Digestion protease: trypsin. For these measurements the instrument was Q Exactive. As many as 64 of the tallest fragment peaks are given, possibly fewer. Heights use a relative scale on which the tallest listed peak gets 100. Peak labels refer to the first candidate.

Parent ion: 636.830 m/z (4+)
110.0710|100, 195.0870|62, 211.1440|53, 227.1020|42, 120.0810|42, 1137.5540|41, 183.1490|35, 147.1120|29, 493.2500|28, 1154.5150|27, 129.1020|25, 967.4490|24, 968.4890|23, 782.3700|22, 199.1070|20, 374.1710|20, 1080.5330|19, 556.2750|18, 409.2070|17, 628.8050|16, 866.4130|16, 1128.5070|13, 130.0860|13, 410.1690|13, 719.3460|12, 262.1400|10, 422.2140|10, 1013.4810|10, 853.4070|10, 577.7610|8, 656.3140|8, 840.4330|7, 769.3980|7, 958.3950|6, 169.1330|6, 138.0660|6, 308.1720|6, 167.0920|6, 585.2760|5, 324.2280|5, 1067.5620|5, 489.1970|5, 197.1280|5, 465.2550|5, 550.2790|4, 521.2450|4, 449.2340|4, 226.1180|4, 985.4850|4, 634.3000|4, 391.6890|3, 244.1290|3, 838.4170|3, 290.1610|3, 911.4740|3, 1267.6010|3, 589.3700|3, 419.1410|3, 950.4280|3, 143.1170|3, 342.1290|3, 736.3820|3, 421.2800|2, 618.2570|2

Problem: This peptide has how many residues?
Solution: Length: 25 residues.

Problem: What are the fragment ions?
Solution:
147.1120 → y1
449.2340 → y4
550.2790 → y5
736.3820 → y7
958.3950 → y8
1154.5150 → y10
577.7610 → y10 2+
1267.6010 → y11
634.3000 → y11 2+
585.2760 → b6
656.3140 → b7
769.3980 → b8
840.4330 → b9
911.4740 → b10
968.4890 → b11
1067.5620 → b12
129.1020 → y1-H2O
130.0860 → y1-NH3
244.1290 → y2-NH3
324.2280 → internal PII
419.1410 → internal PVC(cys)
421.2800 → internal PIIP
110.0710 → imm(H)
120.0810 → imm(F)

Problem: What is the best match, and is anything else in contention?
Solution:
- TGAFHAAIAAGVPIIPVC(cys)VSTTSNK, 90%

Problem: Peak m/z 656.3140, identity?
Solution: Peak m/z 656.3140 -> b7: the first 7 residues (TGAFHAA), charge 1+.

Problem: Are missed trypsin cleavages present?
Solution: No missed cleavages.

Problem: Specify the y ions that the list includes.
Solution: y1, y4, y5, y7, y8, y10 and y11.

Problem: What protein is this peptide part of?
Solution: 1-acyl-sn-glycerol-3-phosphate acyltransferase (plsC, P26647, Escherichia coli), residues 161 to 185.